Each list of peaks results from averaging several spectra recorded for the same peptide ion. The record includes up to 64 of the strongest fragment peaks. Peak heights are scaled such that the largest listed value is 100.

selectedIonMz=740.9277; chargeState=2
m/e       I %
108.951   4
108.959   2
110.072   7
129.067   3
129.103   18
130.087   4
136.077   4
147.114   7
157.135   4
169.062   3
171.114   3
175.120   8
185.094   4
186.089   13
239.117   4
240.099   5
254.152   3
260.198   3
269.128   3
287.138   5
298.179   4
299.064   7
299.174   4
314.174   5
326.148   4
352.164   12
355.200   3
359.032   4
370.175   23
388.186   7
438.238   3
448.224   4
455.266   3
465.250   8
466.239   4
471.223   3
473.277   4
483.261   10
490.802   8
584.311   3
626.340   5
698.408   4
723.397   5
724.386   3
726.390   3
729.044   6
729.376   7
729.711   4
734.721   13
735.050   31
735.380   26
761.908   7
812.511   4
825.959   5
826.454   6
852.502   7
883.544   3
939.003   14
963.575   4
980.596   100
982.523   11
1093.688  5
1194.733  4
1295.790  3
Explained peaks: 129.103 -> y1-H2O+ | 130.087 -> y1-NH3+ | 147.114 -> y1+ | 169.062 -> b2-NH3+ | 186.089 -> b2+ | 260.198 -> y2+ | 269.128 -> b3-H2O+ | 287.138 -> b3+ | 314.174 -> int(EAL) | 370.175 -> b4-H2O+ | 388.186 -> b4+ | 483.261 -> b5-H2O+ | 490.802 -> y9++ | 812.511 -> y7+ | 883.544 -> y8+ | 963.575 -> y9-NH3+ | 980.596 -> y9+ | 1093.688 -> y10+ | 1194.733 -> y11+ | 1295.790 -> y12+
Top candidate: GQTTIPAPVREALK (confidence 99%)
PTMs: none | Backbone bonds with an ion: 8 of 13 | Organism: Escherichia coli | Stretches of unproven order: G1-Q2, P8-A12

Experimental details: The sample was taken from Escherichia coli. Fragmentation was done with HCD.